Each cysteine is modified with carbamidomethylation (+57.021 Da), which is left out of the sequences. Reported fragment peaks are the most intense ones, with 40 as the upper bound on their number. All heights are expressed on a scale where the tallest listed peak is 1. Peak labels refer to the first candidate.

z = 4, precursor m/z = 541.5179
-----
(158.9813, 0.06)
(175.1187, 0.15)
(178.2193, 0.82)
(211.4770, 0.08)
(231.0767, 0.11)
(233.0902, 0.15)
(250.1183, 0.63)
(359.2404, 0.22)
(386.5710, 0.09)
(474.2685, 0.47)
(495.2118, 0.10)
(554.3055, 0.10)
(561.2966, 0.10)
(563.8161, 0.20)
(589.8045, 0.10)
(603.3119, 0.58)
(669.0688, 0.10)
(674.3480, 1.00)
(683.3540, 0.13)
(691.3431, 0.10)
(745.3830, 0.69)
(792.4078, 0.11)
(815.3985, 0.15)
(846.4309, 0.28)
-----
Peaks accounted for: y1+ +R 175.12; y3+ +AI 359.24; y4+ +D 474.27; y5+ +E 603.31; y6+ +A 674.35; y7+ +A 745.38; y8+ +T 846.43; y14+++ 561.30; a2+ 250.12
Assignment: NYGFVHIEDK(+114.04)TAAEDAIR, high
Chemical formula: C94H143N27O32
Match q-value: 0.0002
Residues whose order the peaks leave open: N1-F4, V5-K10, A16-I17

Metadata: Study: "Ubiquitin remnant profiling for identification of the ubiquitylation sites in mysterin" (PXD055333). Sample from Homo sapiens. The peptides come from proteins digested with trypsin. Fragment spectra were generated by HCD and measured on Orbitrap Fusion Lumos.